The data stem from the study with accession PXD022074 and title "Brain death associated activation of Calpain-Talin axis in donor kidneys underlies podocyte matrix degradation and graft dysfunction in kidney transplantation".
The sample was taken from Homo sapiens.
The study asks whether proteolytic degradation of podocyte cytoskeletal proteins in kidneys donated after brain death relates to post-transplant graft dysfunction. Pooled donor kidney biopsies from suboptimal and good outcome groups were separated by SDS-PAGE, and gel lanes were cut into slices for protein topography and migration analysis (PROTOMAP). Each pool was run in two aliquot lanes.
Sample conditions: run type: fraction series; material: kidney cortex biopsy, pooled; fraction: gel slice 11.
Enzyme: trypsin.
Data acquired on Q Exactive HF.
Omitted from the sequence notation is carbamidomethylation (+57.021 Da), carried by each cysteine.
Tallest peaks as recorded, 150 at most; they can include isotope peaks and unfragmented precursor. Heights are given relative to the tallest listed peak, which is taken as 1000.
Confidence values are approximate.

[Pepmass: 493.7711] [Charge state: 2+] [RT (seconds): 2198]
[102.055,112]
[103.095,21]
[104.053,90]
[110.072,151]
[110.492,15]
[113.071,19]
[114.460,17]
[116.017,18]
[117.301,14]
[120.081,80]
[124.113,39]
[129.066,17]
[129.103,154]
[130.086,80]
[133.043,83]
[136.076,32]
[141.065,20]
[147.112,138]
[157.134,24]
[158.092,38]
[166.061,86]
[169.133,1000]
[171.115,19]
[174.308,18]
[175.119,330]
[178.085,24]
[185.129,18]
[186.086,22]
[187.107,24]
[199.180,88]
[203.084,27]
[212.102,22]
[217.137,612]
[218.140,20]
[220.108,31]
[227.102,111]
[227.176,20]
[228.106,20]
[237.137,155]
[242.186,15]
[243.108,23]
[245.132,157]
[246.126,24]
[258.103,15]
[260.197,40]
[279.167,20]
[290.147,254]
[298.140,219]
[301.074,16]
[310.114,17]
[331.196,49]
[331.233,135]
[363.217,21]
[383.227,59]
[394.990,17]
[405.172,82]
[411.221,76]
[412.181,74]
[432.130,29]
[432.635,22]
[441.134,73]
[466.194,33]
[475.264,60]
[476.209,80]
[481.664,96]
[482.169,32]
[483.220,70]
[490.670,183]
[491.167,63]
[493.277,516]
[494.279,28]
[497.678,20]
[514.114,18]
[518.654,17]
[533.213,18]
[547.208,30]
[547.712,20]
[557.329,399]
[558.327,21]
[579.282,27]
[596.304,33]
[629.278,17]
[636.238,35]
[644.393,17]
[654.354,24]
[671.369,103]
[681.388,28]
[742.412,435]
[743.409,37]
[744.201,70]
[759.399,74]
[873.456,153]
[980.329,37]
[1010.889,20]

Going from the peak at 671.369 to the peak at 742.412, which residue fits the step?
Gap 71.043: alanine (A), residue mass 71.037.

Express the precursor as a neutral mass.
(m/z − 1.00728) × 2 = 985.528 Da.

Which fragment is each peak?
147.112 → y1 +K
260.197 → y2 +L
331.233 → y3 +A
557.329 → y5 +PE
279.167 → y5(2+)
671.369 → y6 +N
742.412 → y7 +A
873.456 → y8 +M
245.132 → b2 +LM
129.103 → y1-H2O
130.086 → y1-NH3
242.186 → y2-H2O
654.354 → y6-NH3
217.137 → a2
298.140 → internal PEA
411.221 → internal PEAL
412.181 → internal ANPE
102.055 → immonium E
104.053 → immonium M
218.140 → a2 13C
558.327 → y5 13C
743.409 → y7 13C

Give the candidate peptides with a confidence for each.
1. LMANPEALK [0.99]

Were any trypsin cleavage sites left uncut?
None were missed.

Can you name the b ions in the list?
b2.

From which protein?
Guanylate-binding protein 1 (GBP1, P32455), residues 21 to 29.